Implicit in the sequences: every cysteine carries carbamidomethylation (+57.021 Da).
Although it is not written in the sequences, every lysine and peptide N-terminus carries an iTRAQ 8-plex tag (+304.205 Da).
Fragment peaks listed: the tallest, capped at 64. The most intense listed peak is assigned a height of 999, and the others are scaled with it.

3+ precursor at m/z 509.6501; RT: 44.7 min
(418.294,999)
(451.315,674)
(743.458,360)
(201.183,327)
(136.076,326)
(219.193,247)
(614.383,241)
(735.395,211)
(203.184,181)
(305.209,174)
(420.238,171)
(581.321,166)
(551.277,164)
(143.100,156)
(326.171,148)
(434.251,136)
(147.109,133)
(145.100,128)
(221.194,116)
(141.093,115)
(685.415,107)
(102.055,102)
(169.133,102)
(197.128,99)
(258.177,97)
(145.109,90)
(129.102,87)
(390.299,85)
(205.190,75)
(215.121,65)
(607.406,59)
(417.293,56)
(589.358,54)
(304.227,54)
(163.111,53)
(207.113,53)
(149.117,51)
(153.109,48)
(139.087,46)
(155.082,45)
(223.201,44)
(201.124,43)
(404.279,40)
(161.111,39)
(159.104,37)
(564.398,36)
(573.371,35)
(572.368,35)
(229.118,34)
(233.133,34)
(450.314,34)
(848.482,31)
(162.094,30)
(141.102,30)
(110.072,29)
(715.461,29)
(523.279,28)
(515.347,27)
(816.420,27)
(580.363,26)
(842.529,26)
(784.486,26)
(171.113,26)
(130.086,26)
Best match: LPVEVAYK (almost certain)
Modifications: only the fixed ones
Elemental formula: C58[13C]14H119N15[15N]2O18
Monoisotopic mass: 1525.9329 Da
Error: -2.9 ppm
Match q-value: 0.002
Protein match: Plectin (PLEC, Q15149)
Neutral mass: 1525.928 Da
Order taken from the database: V3-E4
Fragment assignments:
102.055 → E immonium
136.076 → Y immonium
305.209 → cleaved tag
326.171 → PVE internal
390.299 → a1
418.294 → b1
451.315 → y1
515.347 → b2
614.383 → y2
685.415 → y3
715.461 → a4
743.458 → b4
784.486 → y4
842.529 → b5

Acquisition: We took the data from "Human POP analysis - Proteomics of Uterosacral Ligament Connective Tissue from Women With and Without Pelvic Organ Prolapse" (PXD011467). The origin of the sample is Homo sapiens. Recorded for this sample: material: uterosacral ligament connective tissue. The digestion used trypsin. Instrument | Q Exactive.